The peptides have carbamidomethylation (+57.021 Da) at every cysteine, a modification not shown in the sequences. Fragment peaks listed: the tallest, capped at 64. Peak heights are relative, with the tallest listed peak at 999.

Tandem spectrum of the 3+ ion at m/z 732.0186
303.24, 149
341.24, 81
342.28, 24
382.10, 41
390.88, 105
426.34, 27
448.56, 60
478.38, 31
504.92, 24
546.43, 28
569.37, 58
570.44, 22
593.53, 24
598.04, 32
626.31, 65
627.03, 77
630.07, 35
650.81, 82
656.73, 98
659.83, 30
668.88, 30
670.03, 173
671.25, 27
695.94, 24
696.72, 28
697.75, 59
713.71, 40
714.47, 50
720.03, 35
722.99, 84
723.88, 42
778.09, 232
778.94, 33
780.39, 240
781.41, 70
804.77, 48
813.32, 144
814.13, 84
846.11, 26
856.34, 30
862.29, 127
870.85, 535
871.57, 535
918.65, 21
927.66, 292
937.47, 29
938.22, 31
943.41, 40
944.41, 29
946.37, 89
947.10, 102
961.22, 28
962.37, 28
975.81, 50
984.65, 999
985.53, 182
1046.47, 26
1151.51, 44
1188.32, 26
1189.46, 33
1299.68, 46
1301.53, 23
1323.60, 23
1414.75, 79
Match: LINIDATDSGGELDPHGADQR (prob. 99%)
PTMs: none | Formula: C90H144N28O36 | Theoretical neutral mass: 2193.0298 Da | Mass error: +1.9 ppm | Explained intensity: 63% | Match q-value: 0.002 | Protein match: Macrofage activating glycoprotein (M408DRAFT_332704, A0A0C2W8Q9) | Position in protein: 136-156 | Organism: Serendipita vermifera | Observed mass: 2193.034 Da
Ion assignments: {"y19++": 984.65, "y17++": 870.85, "y18++": 927.66, "y7": 780.39, "y15++": 778.09, "y13++": 670.03, "y2": 303.24, "y16++": 813.32, "y17-H2O++ or y17-NH3++": 862.29, "y7++": 390.88, "y19+++": 656.73, "b19++": 946.37, "b13++ or y19-H2O+++": 650.81, "b3": 341.24, "b14": 1414.75, "y7 M+1": 781.41, "y12++": 626.31, "b13": 1299.68, "b9": 943.41, "y11++": 598.04, "b8": 856.34, "b9 M+1": 944.41, "y5": 546.43}

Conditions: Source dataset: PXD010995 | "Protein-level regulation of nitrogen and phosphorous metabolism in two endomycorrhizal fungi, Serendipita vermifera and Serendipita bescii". The biological material was derived from Serendipita vermifera MAFF 305830. Sample details: method: 2D LC-MS/MS, LTQ Orbitrap. Proteins were cut into peptides with trypsin. The fragment scans are low resolution (about ±0.5 m/z).